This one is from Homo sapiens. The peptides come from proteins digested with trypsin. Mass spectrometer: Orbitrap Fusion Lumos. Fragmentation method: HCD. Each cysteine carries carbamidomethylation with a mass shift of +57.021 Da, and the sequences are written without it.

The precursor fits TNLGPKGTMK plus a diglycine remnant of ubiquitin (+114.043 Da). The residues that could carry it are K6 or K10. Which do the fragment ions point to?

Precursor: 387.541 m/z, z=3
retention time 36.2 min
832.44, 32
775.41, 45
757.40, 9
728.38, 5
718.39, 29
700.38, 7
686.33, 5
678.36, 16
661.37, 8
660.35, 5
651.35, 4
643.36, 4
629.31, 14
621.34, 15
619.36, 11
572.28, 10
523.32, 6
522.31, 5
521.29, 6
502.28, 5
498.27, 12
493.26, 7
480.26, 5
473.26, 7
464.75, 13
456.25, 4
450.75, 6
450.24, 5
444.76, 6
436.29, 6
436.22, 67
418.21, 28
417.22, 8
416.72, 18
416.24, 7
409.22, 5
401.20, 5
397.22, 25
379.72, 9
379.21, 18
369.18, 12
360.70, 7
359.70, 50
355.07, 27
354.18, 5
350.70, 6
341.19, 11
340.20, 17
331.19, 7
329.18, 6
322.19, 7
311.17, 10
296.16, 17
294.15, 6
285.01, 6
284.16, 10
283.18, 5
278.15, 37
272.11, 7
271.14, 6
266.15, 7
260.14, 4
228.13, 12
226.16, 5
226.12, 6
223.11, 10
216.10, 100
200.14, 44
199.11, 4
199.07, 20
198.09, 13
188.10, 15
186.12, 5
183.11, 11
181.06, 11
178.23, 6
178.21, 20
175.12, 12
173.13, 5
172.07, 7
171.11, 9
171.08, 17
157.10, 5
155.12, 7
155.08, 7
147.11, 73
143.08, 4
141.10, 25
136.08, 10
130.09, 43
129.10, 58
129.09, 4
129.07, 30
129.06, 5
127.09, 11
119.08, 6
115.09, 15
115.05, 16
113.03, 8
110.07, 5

The modified residue is K6: TNLGPK(+114.04)GTMK. What is seen for y1 at 147.11, y2 at 278.15 and y4 at 436.22 fits K6 and does not fit K10.

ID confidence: near certain
Ion assignments:
y1 +K: 147.11
y2 +M: 278.15
y3 +T: 379.21
y4 +G: 436.22
y5 +K(+114.04): 678.36
y6 +P: 775.41
y7 +G: 832.44
y7++: 416.72
y8++ +L: 473.26
b2 +TN: 216.10
b3 +L: 329.18
y1-H2O: 129.10
y1-NH3: 130.09
y2-H2O: 260.14
y4-H2O: 418.21
y5-H2O: 660.35
y6-H2O: 757.40
y8-NH3++: 464.75
y9-H2O++: 521.29
b2-H2O: 198.09
b2-NH3: 199.07
b3-H2O: 311.17
b4-NH3: 369.18
a2: 188.10
int. GP-CO: 127.09
int. GP: 155.08
int. LG: 171.11
int. NL-CO: 200.14
int. NL: 228.13
int. PK(+114.04): 340.20
int. GPK(+114.04): 397.22
int. PK(+114.04)GT: 498.27
int. PK(+114.04)GTM: 629.31